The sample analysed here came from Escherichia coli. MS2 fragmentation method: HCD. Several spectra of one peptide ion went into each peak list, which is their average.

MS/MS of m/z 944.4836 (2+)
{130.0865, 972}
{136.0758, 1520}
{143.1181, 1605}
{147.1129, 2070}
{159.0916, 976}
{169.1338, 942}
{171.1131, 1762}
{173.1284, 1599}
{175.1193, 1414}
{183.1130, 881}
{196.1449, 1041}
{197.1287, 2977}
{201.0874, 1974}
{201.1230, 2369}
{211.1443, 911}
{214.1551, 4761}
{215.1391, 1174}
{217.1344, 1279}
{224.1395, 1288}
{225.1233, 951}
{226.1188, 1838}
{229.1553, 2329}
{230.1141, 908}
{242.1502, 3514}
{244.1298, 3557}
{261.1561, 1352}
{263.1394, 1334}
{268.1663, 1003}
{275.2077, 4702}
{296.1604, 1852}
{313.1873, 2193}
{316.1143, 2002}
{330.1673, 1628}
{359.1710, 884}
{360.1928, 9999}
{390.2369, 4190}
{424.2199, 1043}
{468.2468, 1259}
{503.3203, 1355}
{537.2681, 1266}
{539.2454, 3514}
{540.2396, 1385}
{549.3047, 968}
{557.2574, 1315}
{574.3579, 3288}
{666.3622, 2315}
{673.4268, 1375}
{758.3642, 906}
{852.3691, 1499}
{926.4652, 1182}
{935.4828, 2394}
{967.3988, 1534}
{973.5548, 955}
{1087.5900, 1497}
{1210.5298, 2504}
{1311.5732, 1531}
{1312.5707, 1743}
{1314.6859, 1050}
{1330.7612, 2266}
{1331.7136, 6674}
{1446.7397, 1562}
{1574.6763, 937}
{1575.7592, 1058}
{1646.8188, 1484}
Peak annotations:
147.1129  y1
275.2077  y2
390.2369  y3
503.3203  y4
574.3579  y5
673.4268  y6
973.5548  y8
1087.5900  y9
1331.7136  y11
666.3622  y11²⁺
1446.7397  y12
1646.8188  y14
242.1502  b2
313.1873  b3
557.2574  b5
130.0865  y1-NH3
1314.6859  y11-NH3
224.1395  b2-H2O
225.1233  b2-NH3
296.1604  b3-NH3
424.2199  b4-H2O
539.2454  b5-H2O
214.1551  a2
935.4828  prec-H2O²⁺
143.1181  internal VA-CO
171.1131  internal VA
201.0874  internal AE
244.1298  internal N[+0.9840]K
316.1143  internal AED
359.1710  internal PFN
758.3642  internal PFNNWV
159.0916  immonium W
540.2396  b5-H2O iso1
Interpretation: QLAEDPFNNWVALN[+0.9840]KK (almost certain)
Modifications: deamidation on N14 | Formula: C86H130N22O26 | Monoisotopic mass: 1886.9527 Da | Explained intensity: 57% | Bond coverage: 12 of 15 | Protein match: Small ribosomal subunit protein bS1 (rpsA, P0AG67) | Species: Escherichia coli